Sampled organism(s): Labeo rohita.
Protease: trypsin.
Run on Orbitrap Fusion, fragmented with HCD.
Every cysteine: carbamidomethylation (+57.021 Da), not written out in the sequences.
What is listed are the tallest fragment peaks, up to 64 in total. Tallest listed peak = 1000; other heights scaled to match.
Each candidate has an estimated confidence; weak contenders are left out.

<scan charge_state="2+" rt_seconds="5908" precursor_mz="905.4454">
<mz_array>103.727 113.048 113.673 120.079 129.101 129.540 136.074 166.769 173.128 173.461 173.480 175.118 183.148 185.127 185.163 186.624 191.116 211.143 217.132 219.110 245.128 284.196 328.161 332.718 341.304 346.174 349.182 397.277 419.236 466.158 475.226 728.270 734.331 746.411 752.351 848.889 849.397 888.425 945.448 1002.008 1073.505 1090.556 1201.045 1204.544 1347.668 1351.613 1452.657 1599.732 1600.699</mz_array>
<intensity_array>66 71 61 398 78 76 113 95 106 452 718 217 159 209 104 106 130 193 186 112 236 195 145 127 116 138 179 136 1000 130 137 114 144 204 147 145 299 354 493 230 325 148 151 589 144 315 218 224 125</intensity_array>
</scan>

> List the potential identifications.
#1 IPFTFMQGPAWDPFR (99%)

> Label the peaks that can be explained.
120.079 [F immonium]; 175.118 [y1]; 183.148 [a2]; 211.143 [b2]; 217.132 [int(PF-CO)]; 245.128 [int(PF)]; 328.161 [int(PFT-H2O)]; 346.174 [int(PFT)]; 419.236 [y3]; 848.889 [y14^2]; 888.425 [y7]; 945.448 [y8]; 1073.505 [y9]; 1204.544 [y10]; 1351.613 [y11]; 1452.657 [y12]; 1599.732 [y13]

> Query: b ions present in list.
b2.

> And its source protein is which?
Heat shock protein beta-1 (H4Q32_003415, A0ABQ8MQS8), residues 49 to 63; it is shared, with other genes numbering 1.

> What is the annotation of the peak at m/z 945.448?
The peak at m/z 945.448 is y8: the last 8 residues (GPAWDPFR), charge 1+.